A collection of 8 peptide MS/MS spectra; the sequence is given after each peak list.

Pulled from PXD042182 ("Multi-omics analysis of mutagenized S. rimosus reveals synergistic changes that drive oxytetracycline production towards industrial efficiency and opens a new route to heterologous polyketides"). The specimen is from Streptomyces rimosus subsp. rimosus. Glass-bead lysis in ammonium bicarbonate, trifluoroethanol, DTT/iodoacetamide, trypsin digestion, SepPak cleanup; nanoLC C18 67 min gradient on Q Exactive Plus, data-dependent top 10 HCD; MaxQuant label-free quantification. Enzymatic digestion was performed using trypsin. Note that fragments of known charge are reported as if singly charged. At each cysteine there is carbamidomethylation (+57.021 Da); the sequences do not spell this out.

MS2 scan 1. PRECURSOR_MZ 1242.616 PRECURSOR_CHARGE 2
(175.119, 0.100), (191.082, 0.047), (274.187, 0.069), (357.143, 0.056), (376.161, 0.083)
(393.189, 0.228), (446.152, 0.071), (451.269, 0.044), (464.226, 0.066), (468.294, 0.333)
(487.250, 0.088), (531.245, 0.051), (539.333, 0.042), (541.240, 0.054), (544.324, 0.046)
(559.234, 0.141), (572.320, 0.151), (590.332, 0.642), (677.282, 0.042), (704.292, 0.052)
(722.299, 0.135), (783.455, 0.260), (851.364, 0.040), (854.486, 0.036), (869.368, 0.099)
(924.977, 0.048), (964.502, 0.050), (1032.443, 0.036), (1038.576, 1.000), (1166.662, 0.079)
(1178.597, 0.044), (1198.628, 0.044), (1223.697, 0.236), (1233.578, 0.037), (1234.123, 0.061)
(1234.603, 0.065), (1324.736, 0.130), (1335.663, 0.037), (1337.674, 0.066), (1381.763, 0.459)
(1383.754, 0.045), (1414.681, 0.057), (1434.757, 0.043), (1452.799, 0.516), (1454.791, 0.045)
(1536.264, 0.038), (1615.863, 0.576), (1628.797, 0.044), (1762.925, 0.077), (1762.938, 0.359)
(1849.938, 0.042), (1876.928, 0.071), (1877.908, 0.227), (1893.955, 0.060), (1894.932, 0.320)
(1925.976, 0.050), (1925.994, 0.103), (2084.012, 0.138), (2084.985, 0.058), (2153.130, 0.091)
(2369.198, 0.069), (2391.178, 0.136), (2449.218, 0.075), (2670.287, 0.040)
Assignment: DTDGGLYFYAGTGKPSAPFAPPVR
Estimated confidence: confident, 99%
Matched peaks: 175.119 [y1] | 274.187 [y2] | 446.152 [b5] | 451.269 [y4-NH3] | 468.294 [y4] | 531.245 [a6] | 539.333 [y5] | 559.234 [b6] | 704.292 [b7-H2O] | 722.299 [b7] | 783.455 [y7] | 851.364 [b8-H2O] | 854.486 [y8] | 869.368 [b8] | 1032.443 [b9] | 1038.576 [y10] | 1166.662 [y11] | 1223.697 [y12] | 1324.736 [y13] | 1381.763 [y14] | 1452.799 [y15] | 1615.863 [y16] | 1762.925 [y17] | 1925.994 [y18] | 2153.130 [y21] | 2369.198 [y23]

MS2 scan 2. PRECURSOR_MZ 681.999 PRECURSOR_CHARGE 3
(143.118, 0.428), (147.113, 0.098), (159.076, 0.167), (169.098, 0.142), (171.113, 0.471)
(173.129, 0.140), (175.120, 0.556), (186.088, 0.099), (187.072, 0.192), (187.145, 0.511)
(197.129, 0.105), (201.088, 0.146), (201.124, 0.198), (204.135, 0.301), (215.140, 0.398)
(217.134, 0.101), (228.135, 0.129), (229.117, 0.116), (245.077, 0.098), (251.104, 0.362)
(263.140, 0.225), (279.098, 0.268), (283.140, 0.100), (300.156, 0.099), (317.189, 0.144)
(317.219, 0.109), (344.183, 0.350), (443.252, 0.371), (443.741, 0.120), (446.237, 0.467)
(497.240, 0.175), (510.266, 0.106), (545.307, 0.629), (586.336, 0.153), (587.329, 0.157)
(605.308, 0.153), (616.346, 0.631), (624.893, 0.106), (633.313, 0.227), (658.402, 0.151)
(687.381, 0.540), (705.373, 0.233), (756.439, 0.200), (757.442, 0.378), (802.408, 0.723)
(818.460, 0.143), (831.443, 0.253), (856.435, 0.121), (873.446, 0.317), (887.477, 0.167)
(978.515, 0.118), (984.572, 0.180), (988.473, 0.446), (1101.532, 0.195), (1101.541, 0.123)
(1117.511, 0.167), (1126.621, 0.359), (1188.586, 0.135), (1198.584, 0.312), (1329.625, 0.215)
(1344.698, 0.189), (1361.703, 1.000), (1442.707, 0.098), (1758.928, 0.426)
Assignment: TLEVVAEGGAEDADAAVEAAR
Estimated confidence: confident, 99%
Matched peaks: 175.120 [y1] | 186.088 [internal GGA] | 187.145 [a2] | 197.129 [b2-H2O] | 215.140 [b2] | 300.156 [internal VAE] | 344.183 [b3] | 443.252 [b4] | 446.237 [y4] | 545.307 [y5] | 616.346 [y6] | 687.381 [y7] | 802.408 [y8] | 873.446 [y9] | 988.473 [y10] | 1117.511 [y11]

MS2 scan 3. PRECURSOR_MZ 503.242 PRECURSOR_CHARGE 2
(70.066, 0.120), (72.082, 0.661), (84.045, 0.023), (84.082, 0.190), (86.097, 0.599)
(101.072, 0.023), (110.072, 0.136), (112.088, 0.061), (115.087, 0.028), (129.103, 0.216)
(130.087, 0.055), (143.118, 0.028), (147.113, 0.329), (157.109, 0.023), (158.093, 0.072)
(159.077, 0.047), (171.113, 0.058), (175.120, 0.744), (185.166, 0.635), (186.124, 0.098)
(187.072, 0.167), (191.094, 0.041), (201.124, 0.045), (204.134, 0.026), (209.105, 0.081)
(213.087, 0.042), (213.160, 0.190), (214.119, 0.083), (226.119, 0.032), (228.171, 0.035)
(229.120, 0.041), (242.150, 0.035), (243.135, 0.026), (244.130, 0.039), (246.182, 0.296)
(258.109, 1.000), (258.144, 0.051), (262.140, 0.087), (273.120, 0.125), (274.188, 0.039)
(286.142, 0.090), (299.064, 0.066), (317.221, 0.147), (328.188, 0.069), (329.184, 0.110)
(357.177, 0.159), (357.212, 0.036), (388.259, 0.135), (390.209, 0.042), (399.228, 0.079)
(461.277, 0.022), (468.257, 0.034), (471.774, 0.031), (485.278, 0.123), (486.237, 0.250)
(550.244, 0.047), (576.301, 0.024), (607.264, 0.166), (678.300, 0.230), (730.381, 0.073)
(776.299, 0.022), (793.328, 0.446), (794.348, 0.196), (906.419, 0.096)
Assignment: VLDAGCGTGR
Estimated confidence: confident, 99%
Matched peaks: 72.082 [V immonium] | 86.097 [L/I immonium] | 112.088 [R-NH3 immonium] | 157.109 [y1-H2O] | 158.093 [y1-NH3] | 159.077 [internal GT] | 175.120 [y1] | 185.166 [a2] | 187.072 [internal DA] | 201.124 [internal LD-CO] | 213.160 [b2] | 229.120 [internal LD] | 328.188 [b3] | 357.177 [internal LDAG] | 390.209 [y4] | 399.228 [b4] | 550.244 [y5] | 607.264 [y6] | 678.300 [y7] | 776.299 [y8-NH3] | 793.328 [y8] | 906.419 [y9]

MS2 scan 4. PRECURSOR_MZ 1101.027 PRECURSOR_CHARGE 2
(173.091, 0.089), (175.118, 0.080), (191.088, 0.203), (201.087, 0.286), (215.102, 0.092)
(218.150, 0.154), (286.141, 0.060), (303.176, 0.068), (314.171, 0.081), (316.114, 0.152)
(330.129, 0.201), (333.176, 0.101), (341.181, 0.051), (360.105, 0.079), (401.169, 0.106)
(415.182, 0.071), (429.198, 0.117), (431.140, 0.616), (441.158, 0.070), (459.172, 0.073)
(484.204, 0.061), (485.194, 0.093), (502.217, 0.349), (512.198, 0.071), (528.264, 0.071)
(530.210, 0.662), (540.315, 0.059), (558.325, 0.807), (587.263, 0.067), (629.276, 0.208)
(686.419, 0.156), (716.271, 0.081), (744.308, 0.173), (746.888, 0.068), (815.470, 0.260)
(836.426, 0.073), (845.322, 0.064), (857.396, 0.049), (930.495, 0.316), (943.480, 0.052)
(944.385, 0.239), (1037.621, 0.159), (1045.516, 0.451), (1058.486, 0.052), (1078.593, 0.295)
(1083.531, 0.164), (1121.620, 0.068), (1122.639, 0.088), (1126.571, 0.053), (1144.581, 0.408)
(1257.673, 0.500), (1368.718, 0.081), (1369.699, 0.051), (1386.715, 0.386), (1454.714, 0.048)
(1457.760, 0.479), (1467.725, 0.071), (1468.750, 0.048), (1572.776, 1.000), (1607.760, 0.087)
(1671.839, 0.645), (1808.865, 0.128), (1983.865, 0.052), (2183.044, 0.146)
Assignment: AEDDVVDAEIVDDEKPKDAK
Estimated confidence: confident, 99%
Matched peaks: 173.091 [a2] | 201.087 [b2] | 215.102 [internal DV] | 218.150 [y2] | 286.141 [internal VDA] | 314.171 [internal DVV] | 316.114 [b3] | 330.129 [internal DDV] | 333.176 [y3] | 341.181 [internal PKD] | 360.105 [internal EDD] | 415.182 [internal VDAE] | 429.198 [internal DDVV] | 431.140 [b4] | 459.172 [internal EDDV] | 502.217 [a5] | 512.198 [b5-H2O] | 530.210 [b5] | 540.315 [y5-H2O] | 558.325 [y5] | 629.276 [b6] | 686.419 [y6] | 744.308 [b7] | 815.470 [y7] | 836.426 [y15^2] | 930.495 [y8] | 943.480 [y17^2] | 944.385 [b9] | 1045.516 [y9] | 1126.571 [y10-H2O] | 1144.581 [y10] | 1257.673 [y11] | 1368.718 [y12-H2O] | 1369.699 [y12-NH3] | 1386.715 [y12] | 1457.760 [y13] | 1572.776 [y14] | 1671.839 [y15]

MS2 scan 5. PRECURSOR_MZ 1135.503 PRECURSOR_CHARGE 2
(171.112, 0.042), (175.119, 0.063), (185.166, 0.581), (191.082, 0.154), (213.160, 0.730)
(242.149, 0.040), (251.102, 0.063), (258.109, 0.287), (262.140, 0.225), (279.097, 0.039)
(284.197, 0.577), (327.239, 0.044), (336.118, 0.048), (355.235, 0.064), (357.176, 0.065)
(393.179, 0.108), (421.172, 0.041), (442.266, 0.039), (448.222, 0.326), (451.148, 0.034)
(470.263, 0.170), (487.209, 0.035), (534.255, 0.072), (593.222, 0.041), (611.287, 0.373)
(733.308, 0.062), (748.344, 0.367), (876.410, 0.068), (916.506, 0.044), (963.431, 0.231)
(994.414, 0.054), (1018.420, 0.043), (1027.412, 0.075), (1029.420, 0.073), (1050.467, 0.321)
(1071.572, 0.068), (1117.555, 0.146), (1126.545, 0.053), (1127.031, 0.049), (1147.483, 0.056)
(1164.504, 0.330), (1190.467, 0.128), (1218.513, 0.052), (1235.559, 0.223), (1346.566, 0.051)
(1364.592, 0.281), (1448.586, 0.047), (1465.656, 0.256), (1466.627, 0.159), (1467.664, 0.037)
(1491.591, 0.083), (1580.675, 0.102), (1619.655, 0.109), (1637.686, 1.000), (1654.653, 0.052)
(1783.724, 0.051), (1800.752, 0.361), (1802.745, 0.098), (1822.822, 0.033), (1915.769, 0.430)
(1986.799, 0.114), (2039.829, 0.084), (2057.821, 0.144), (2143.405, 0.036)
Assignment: LVAADYGDTEANSSQHYWDK
Estimated confidence: confident, 99%
Matched peaks: 171.112 [internal VA] | 185.166 [a2] | 213.160 [b2] | 242.149 [internal VAA] | 251.102 [internal DY-CO] | 258.109 [internal AAD] | 262.140 [y2] | 279.097 [internal DY] | 284.197 [b3] | 327.239 [a4] | 336.118 [internal DYG] | 355.235 [b4] | 357.176 [internal VAAD] | 421.172 [internal AADY] | 442.266 [a5] | 448.222 [y3] | 451.148 [internal DYGD] | 470.263 [b5] | 487.209 [internal HYW] | 611.287 [y4] | 733.308 [y12^2] | 748.344 [y5] | 876.410 [y6] | 963.431 [y7] | 1029.420 [y18^2] | 1050.467 [y8] | 1147.483 [y9-NH3] | 1164.504 [y9] | 1218.513 [y10-NH3] | 1235.559 [y10] | 1346.566 [y11-H2O] | 1364.592 [y11] | 1448.586 [y12-NH3] | 1465.656 [y12] | 1580.675 [y13] | 1619.655 [y14-H2O] | 1637.686 [y14] | 1783.724 [y15-NH3] | 1800.752 [y15] | 1822.822 [b17] | 1915.769 [y16] | 1986.799 [y17] | 2039.829 [y18-H2O] | 2057.821 [y18]

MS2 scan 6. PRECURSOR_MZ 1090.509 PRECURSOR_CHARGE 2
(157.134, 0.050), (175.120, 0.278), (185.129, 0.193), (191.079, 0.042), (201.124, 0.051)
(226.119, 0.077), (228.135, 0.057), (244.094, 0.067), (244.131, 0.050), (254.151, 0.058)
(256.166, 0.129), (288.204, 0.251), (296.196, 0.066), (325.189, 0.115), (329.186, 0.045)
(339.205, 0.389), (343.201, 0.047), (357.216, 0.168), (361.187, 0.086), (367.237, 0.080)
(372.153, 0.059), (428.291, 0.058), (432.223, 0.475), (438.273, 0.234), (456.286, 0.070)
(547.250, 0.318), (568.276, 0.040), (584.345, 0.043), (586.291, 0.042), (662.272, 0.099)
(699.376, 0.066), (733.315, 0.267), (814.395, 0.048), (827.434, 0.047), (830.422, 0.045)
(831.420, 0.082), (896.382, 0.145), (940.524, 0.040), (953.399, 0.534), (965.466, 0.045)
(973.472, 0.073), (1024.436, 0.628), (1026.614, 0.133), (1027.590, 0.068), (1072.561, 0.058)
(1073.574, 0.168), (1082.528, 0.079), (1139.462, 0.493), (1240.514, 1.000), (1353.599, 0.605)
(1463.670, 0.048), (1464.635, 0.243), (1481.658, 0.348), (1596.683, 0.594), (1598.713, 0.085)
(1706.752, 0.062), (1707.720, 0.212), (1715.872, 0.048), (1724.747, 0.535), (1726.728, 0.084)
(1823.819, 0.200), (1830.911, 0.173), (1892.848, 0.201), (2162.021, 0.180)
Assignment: LAATVQDQLTDAGYADDAGER
Estimated confidence: confident, 99%
Matched peaks: 157.134 [a2] | 175.120 [y1] | 185.129 [b2] | 201.124 [internal TV] | 226.119 [internal AAT-H2O] | 228.135 [internal VQ] | 244.094 [internal QD] | 244.131 [internal AAT] | 256.166 [b3] | 325.189 [internal QLT-H2O] | 329.186 [internal TVQ] | 339.205 [b4-H2O] | 343.201 [internal QLT] | 357.216 [b4] | 361.187 [y3] | 372.153 [internal QDQ] | 428.291 [a5] | 432.223 [y4] | 438.273 [b5-H2O] | 456.286 [b5] | 547.250 [y5] | 584.345 [b6] | 662.272 [y6] | 699.376 [b7] | 733.315 [y7] | 827.434 [b8] | 896.382 [y8] | 940.524 [b9] | 953.399 [y9] | 1024.436 [y10] | 1139.462 [y11] | 1240.514 [y12] | 1353.599 [y13] | 1464.635 [y14-NH3] | 1481.658 [y14] | 1596.683 [y15] | 1706.752 [y16-H2O] | 1707.720 [y16-NH3] | 1724.747 [y16] | 1823.819 [y17]

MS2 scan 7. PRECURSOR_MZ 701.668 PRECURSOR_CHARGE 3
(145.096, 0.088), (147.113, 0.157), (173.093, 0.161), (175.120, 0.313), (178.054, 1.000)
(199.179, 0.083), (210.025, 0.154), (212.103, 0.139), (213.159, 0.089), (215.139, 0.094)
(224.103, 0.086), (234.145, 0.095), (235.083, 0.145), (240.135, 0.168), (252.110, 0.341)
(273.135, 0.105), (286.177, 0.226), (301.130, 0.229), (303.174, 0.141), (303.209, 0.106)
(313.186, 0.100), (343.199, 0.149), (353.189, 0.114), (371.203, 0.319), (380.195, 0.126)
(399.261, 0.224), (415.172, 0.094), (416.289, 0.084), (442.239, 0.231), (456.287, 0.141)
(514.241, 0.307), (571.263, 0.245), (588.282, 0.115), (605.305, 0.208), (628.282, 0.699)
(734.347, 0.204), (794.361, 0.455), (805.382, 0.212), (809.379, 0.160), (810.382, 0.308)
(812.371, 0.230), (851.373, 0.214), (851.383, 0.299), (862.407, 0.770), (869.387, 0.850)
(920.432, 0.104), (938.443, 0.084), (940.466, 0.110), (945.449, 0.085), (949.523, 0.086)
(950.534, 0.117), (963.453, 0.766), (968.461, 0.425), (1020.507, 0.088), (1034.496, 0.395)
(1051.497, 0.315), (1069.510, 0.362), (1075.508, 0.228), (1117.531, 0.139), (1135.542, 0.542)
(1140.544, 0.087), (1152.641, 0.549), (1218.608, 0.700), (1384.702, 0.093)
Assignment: HYNVGGPSGVTATGAEYAHSK
Estimated confidence: confident, 99%
Matched peaks: 145.096 [internal TA-CO] | 147.113 [y1] | 173.093 [internal TA] | 212.103 [internal GGP] | 234.145 [y2] | 273.135 [a2] | 301.130 [b2] | 353.189 [y3-H2O] | 371.203 [y3] | 415.172 [b3] | 442.239 [y4] | 514.241 [b4] | 571.263 [b5] | 588.282 [y5-NH3] | 605.305 [y5] | 628.282 [b6] | 734.347 [y6] | 794.361 [b8-H2O] | 805.382 [y7] | 812.371 [b8] | 851.383 [b9-H2O] | 862.407 [y8] | 869.387 [b9] | 940.466 [a10] | 945.449 [y9-H2O] | 963.453 [y9] | 968.461 [b10] | 1034.496 [y10] | 1051.497 [b11-H2O] | 1069.510 [b11] | 1117.531 [y11-H2O] | 1135.542 [y11] | 1140.544 [b12]

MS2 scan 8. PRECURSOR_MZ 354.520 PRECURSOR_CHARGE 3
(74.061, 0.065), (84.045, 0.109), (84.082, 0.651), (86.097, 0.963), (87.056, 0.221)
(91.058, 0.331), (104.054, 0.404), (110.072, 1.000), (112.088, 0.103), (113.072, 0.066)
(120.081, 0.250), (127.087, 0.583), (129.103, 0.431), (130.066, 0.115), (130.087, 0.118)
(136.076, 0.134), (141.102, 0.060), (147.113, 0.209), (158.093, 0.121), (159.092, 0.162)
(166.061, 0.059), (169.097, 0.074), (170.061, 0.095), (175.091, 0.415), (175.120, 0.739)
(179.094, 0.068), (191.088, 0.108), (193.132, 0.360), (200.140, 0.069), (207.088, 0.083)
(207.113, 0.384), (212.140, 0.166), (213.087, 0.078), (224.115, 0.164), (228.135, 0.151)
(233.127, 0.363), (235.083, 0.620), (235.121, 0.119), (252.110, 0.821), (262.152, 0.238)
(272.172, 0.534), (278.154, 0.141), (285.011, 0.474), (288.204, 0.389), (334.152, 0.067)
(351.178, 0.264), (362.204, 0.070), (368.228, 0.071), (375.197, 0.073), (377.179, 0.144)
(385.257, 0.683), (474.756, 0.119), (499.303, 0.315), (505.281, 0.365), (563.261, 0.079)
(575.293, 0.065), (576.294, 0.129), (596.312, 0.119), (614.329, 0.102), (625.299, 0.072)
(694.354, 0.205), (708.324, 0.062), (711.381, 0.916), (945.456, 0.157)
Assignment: VNHPDNPLR
Estimated confidence: confident, 99%
Matched peaks: 86.097 [L/I immonium] | 87.056 [N immonium] | 110.072 [H immonium] | 112.088 [R-NH3 immonium] | 158.093 [y1-NH3] | 175.120 [y1] | 193.132 [y3^2] | 288.204 [y2] | 334.152 [b3-NH3] | 351.178 [b3] | 368.228 [y3-NH3] | 385.257 [y3] | 499.303 [y4] | 563.261 [b5] | 596.312 [y5-H2O] | 614.329 [y5] | 694.354 [y6-NH3] | 711.381 [y6] | 945.456 [y8-NH3]